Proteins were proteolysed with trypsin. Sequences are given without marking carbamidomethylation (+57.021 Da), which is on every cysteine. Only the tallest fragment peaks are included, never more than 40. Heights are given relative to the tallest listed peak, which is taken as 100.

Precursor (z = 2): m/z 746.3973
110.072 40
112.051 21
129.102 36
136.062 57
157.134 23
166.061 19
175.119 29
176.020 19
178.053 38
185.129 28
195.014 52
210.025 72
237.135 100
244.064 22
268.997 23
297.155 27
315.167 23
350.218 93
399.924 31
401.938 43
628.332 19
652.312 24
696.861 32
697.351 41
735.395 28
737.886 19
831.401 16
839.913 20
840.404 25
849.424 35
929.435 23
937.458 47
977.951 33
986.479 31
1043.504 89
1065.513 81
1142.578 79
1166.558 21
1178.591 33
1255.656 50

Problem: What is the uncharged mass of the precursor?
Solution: The expression (m/z − 1.00728) × 2 evaluates to 1490.780 Da.

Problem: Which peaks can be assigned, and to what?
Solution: {"y1 +R": 175.119, "y8": 849.424, "y9 +H": 986.479, "y10 +G": 1043.504, "y11 +V": 1142.578, "y12 +L": 1255.656, "y12(2+)": 628.332, "y13(2+) +H": 696.861, "b2 +VH": 237.135, "b3 +L": 350.218, "p-17(2+)": 737.886, "immonium H": 110.072}

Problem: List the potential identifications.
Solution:
- VHLVGHSMGGQTIR	99%
Probably mixed in: VSQIQSDHLFYR, charge 2, m/z 746.88; its peaks: b3 315.167, y5 735.395, y7 937.458, y8 1065.513, y9 1178.591